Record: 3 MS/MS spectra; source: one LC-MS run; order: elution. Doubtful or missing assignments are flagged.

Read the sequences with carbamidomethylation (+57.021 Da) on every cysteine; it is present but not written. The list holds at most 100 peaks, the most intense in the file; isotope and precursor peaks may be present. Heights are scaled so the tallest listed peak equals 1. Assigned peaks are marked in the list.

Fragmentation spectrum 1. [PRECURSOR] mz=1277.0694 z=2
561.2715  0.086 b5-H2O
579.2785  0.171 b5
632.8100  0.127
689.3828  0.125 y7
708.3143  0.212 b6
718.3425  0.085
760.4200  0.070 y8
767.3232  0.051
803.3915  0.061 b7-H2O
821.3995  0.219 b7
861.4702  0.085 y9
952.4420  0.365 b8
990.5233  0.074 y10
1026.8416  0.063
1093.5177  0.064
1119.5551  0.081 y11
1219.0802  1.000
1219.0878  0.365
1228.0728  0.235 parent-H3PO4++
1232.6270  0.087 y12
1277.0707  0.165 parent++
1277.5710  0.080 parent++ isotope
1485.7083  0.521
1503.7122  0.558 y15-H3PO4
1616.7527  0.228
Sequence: SFSKEELMSS[+79.9663]DLEETAGSTSIPK
Match confidence: moderate
Other contenders: SFSKEELMS[+79.9663]SDLEETAGSTSIPK, very weak
The doubt is over which residue is modified.
Precursor neutral mass: 2552.124 Da

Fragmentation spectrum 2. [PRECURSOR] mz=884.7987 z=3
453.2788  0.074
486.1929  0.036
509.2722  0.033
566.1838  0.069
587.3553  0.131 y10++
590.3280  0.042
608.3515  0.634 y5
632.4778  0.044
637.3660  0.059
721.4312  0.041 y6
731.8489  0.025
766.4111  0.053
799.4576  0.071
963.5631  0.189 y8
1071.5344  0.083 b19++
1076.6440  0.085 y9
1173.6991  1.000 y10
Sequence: QGSFTIEKPS[+79.9663]PNIPIELIPHINK
Match confidence: moderate
Other contenders: QGS[+79.9663]FTIEKPSPNIPIELIPHINK, very weak; QGSFT[+79.9663]IEKPSPNIPIELIPHINK, very weak
The doubt is over which residue is modified.
Precursor neutral mass: 2651.374 Da

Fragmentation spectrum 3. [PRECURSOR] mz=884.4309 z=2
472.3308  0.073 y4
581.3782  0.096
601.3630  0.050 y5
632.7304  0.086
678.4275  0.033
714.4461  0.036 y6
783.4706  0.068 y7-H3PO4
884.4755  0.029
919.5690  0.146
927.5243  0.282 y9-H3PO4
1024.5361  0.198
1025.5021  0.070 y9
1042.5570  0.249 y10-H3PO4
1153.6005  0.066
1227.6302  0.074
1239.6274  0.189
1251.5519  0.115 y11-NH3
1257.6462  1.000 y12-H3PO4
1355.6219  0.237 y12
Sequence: EGLISQDGSS[+79.9663]LEALLR
Match confidence: moderate
Other contenders: EGLISQDGS[+79.9663]SLEALLR, very weak
The doubt is over which residue is modified.
Precursor neutral mass: 1766.847 Da

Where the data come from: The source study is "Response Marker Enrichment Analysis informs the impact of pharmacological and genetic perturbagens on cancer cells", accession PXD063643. Sample from Homo sapiens. Conditions of this sample: strain: HL-60; material: acute myeloid leukaemia cell line cells; health: acute myeloid leukaemia; treatment: cytarabine; dose: 2 µM; time: 6 h; extract: phosphopeptide enrichment (TiO2). Protease for the digest: trypsin. The mass spectrometer was Q Exactive.